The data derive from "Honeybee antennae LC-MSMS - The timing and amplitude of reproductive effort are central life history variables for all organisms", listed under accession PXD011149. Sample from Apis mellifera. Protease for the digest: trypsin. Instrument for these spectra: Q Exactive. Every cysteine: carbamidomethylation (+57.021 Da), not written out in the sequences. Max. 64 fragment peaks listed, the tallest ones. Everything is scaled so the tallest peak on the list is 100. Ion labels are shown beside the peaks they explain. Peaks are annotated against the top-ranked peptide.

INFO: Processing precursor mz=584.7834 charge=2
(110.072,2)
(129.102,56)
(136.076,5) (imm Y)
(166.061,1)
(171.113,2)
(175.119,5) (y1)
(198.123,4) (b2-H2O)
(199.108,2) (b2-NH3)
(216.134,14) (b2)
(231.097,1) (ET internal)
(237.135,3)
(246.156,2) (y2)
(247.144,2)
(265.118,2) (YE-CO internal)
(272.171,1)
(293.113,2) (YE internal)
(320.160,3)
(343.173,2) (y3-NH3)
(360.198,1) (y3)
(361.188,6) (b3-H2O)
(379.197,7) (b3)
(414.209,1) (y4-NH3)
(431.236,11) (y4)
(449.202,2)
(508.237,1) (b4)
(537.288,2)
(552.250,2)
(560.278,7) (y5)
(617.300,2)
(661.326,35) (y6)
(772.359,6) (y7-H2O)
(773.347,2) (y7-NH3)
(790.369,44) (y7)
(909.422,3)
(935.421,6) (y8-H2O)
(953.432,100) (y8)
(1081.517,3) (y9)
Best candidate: SKYETEANAR (prob. 99%)
Elemental formula: C48H77N15O19; Monoisotopic mass: 1167.5520 Da; Share of listed intensity explained: 77%; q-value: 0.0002; Source protein: Paramyosin (LOC409787, A0A7M7L7D3); Residues: 299-308